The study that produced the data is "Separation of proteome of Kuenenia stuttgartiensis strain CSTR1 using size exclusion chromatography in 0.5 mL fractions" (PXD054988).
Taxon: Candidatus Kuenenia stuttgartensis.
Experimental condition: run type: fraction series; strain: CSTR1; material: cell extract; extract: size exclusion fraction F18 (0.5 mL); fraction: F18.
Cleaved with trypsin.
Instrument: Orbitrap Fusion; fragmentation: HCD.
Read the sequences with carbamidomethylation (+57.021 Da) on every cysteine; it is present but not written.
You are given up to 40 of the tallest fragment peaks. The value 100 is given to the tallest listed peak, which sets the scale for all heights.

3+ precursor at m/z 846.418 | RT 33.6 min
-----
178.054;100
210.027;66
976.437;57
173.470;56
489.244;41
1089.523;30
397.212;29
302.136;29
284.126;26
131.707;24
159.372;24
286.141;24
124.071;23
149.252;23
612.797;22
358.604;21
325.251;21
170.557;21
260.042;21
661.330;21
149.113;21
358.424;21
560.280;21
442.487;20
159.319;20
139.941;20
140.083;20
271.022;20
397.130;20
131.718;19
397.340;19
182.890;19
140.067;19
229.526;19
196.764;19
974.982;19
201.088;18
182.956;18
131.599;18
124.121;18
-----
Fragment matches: y5+ at 489.24 | y6+ +A at 560.28 | y7+ +T at 661.33 | y10+ +EGE at 976.44 | y11+ +I at 1089.52 | b2+ +AE at 201.09 | b3+ +T at 302.14 | b3-H2O+ at 284.13 | b4-H2O+ at 397.21
First choice: AETIYPYPSIEALIEGETAGGNNK (probable, 90%)
Modifications: none
Elemental formula: C112H173N27O40
Theoretical neutral mass: 2536.2333 Da
Protein: DinB family protein (KsCSTR_00880, Q1PV47)
Protein positions: 163-186
Protein's organism: Kuenenia stuttgartiensis
Residues the ladder does not order: A1-E2, I4-L13, E15-E17, G20-K24